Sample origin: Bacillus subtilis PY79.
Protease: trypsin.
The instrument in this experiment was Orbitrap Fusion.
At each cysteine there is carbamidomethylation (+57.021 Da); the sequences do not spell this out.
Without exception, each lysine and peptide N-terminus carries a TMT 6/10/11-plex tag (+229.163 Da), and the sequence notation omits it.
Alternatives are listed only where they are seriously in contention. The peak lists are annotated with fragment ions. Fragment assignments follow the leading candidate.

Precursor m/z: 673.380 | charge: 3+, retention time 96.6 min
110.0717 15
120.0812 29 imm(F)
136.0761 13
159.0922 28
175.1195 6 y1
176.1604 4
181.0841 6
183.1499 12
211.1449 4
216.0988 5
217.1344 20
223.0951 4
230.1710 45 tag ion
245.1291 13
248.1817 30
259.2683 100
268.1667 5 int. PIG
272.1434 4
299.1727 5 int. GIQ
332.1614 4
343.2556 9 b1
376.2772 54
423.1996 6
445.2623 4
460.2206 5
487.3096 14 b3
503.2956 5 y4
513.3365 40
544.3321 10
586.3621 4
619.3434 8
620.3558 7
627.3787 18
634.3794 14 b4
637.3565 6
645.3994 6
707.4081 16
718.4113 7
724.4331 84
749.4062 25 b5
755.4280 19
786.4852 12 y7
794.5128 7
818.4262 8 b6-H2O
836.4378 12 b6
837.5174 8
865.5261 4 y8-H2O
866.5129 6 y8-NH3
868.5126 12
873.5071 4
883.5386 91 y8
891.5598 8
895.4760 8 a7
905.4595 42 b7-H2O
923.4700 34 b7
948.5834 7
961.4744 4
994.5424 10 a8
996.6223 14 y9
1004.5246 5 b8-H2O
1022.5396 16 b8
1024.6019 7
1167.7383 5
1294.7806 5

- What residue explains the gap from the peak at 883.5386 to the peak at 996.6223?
  Subtraction gives 113.0837, which matches the residue mass of leucine or isoleucine (L/I) (113.0841).

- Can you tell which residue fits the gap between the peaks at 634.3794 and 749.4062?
  Gap: 115.0268 | Match: aspartate (D) | Residue mass: 115.0269

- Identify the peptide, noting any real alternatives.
  LSGFDSSVLPIGIQLSR
Conf.: high, 90%

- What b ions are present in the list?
  b1, b3, b4, b5, b6, b7 and b8.

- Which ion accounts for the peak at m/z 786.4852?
  The peak at m/z 786.4852 is the ion y7, which here means the last 7 residues (IGIQLSR), charge 1+.

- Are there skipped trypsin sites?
  The peptide contains none.